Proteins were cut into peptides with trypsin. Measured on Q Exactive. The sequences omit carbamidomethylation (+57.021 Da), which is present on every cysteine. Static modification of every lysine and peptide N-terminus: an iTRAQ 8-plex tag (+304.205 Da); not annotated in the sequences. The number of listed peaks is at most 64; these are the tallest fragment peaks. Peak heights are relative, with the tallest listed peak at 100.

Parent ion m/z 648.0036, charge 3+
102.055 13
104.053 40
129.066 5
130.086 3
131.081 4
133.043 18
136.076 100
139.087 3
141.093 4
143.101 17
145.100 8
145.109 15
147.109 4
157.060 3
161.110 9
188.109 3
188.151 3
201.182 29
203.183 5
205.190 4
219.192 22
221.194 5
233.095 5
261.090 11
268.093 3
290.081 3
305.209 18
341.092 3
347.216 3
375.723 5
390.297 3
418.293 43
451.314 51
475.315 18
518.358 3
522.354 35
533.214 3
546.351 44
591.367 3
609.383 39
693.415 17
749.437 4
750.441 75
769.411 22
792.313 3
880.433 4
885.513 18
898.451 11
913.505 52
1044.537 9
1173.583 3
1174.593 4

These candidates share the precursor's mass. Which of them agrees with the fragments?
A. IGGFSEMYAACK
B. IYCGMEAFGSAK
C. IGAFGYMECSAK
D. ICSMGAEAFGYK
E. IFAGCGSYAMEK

C
Looking at matched b and y ions, we get 3 for A, 4 for B, 13 for C, 2 for D and 3 for E.

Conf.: very high
Fragment annotation: 102.055 imm E; 104.053 imm M; 129.066 internal GA; 133.043 imm C(cam); 136.076 imm Y; 233.095 internal ME-CO; 261.090 internal ME; 305.209 whole tag; 390.297 a1; 418.293 b1; 451.314 y1; 475.315 b2; 518.358 a3; 522.354 y2; 546.351 b3; 591.367 y3-H2O; 609.383 y3; 693.415 b4; 750.441 b5; 769.411 y4; 880.433 y5-H2O; 898.451 y5; 913.505 b6; 1044.537 b7; 1173.583 b8; 1174.593 b8 M+1